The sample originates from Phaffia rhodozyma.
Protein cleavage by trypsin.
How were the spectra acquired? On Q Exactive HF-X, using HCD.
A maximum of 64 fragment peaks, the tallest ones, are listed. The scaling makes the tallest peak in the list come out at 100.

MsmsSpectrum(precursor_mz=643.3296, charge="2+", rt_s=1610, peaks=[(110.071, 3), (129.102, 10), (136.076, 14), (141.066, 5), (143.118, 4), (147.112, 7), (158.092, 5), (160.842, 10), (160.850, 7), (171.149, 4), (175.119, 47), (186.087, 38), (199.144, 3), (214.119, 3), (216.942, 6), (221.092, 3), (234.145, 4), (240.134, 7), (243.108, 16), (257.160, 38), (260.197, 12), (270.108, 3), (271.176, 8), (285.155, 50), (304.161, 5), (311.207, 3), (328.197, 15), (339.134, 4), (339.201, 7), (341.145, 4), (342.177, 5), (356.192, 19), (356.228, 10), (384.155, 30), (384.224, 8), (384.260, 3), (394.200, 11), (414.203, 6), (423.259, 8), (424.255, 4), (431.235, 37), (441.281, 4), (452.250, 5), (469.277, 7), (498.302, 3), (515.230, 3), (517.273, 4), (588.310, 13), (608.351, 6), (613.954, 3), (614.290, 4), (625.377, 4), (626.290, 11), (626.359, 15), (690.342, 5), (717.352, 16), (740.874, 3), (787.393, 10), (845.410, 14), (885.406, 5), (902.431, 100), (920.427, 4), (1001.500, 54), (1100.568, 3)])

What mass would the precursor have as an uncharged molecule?
1284.645 Da, from (m/z − 1.00728) × 2.

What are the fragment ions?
[(175.12, "y1 +R"), (304.16, "y2 +E"), (517.27, "y4 +NV"), (588.31, "y5 +A"), (717.35, "y6 +E"), (845.41, "y7 +Q"), (902.43, "y8 +G"), (1001.50, "y9 +V"), (1100.57, "y10 +V"), (186.09, "b3 +GGA"), (285.16, "b4 +V"), (384.22, "b5 +V"), (414.20, "y7-H2O²⁺"), (885.41, "y8-NH3"), (158.09, "a3"), (257.16, "a4"), (356.23, "a5"), (171.15, "VV-CO internal"), (199.14, "VV internal"), (214.12, "NV internal")]

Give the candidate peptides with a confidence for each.
GGAVVGQEANVER [99%]